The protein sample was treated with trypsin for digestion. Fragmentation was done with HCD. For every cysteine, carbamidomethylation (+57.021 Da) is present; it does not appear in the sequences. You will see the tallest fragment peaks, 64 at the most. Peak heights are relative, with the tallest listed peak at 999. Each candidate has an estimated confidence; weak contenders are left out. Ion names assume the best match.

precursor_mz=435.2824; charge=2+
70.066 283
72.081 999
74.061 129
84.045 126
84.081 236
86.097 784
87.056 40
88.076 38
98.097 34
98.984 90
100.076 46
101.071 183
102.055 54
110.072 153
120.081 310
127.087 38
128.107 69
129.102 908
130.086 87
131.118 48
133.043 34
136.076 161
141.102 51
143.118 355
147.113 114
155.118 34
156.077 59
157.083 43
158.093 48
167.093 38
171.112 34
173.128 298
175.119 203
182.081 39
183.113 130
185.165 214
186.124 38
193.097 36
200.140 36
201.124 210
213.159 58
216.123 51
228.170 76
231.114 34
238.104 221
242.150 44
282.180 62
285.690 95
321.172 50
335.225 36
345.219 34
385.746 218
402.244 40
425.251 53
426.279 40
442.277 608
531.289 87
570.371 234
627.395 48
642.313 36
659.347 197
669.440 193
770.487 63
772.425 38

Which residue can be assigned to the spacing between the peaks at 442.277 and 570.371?
They sit 128.094 apart, and that matches lysine (K) (residue mass 128.095).

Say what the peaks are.
- 70.07: imm P
- 72.08: imm V
- 74.06: imm T
- 84.08: imm K-NH3
- 86.10: imm L/I
- 143.12: internal-GI-CO
- 158.09: y1-NH3
- 171.11: internal-GI
- 173.13: a2
- 175.12: y1
- 183.11: b2-H2O
- 201.12: b2
- 228.17: internal-VK
- 282.18: b3-H2O
- 285.69: y5^2
- 335.23: y6^2
- 385.75: y7^2
- 425.25: y4-NH3
- 426.28: p-H2O^2
- 442.28: y4
- 570.37: y5
- 669.44: y6
- 770.49: y7

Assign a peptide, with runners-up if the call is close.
{"VTVKPGIR": "99%"}